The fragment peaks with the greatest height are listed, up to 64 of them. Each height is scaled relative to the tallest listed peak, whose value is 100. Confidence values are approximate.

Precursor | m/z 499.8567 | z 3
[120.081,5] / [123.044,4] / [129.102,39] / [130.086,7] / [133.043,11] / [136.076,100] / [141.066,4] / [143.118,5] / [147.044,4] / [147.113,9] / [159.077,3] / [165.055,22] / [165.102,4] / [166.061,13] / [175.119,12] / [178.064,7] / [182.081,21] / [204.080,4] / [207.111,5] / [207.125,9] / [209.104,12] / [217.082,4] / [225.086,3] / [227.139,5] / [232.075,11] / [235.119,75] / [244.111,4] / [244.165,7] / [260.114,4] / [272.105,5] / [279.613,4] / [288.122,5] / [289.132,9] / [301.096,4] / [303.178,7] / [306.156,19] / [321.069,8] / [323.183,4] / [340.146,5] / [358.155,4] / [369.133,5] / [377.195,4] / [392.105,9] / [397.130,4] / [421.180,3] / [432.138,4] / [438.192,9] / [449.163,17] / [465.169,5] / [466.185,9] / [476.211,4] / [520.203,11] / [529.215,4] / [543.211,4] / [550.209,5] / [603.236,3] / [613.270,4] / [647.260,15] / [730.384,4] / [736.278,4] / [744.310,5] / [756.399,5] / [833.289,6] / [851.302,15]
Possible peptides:
1. KC[+57.0215]C[+57.0215]ATDDPHAC[+57.0215]Y | 0.99
Mods: carbamidomethylation on C2, carbamidomethylation on C3 and carbamidomethylation on C11 | Calculated monoisotopic mass: 1496.5483 Da | Precursor mass error: +0.0 ppm | Explained intensity: 44% | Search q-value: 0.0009 | Specificity: one end was not made by the enzyme
Fragment matches: 133.043 [immonium C(cam)], 136.076 [immonium Y], 182.081 [y1], 225.086 [b3++], 272.105 [b2-NH3], 288.122 [internal-ATD], 289.132 [b2], 306.156 [internal-PHA], 369.133 [internal-HAC[+57.0215]], 392.105 [internal-C[+57.0215]C[+57.0215]A], 421.180 [internal-DPHA], 432.138 [b3-NH3], 449.163 [b3], 466.185 [internal-PHAC[+57.0215]], 520.203 [b4], 543.211 [b9++], 550.209 [y4], 603.236 [b5-H2O], 647.260 [y5], 736.278 [b6], 833.289 [b7-H2O], 851.302 [b7]

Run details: Proteolysis was carried out with trypsin. The spectra were recorded on Q Exactive.